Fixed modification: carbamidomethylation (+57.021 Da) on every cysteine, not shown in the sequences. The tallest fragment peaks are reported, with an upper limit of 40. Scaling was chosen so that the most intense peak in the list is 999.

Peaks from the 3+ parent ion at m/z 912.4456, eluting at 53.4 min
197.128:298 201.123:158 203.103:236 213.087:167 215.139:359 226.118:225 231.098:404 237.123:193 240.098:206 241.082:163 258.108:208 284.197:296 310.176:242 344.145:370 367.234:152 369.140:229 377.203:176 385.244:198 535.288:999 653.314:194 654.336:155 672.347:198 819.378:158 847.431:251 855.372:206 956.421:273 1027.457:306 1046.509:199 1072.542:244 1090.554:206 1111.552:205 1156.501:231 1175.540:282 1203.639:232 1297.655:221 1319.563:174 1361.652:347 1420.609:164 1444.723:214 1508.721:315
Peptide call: GLLTEEQLDDIFSVENLM(ox)HPQYK
How sure: 90%
Theoretical neutral mass: 2734.3160 Da
Intensity explained: 41%
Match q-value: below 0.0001
Protein's organism: Aliivibrio salmonicida
Order not shown by the fragments: G1-L3, E5-I11, S13-E15, N16-L17, P20-Q21, Y22-K23
Fragment assignments:
y2 310.176
y4 535.288
y5 672.347
y6 819.378
y8 1046.509
y11 1361.652
y12 1508.721
b3 284.197
b4 385.244
y9-CH4SO 1111.552
y11-CH4SO 1297.655
y12-CH4SO 1444.723
b4-H2O 367.234
LDD internal 344.145
Apparently also in the isolation window: FRELATEVGSLLTYEATSDFETEK [z=3] - y3 377.203, y5 653.314, b7 847.431, y7 855.372, y8 956.421, y9 1027.457, b10 1090.554, y10 1156.501, b11 1203.639, y11 1319.563, y12 1420.609

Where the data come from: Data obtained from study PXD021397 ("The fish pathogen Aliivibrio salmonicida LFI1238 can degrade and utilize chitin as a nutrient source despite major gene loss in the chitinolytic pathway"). Derived from Aliivibrio salmonicida LFI1238. Sample details: strain: LFI1238; medium: minimal medium with 1% beta-chitin as sole carbon source; time: mid-exponential phase. Protease: trypsin. Setup: Q Exactive, HCD.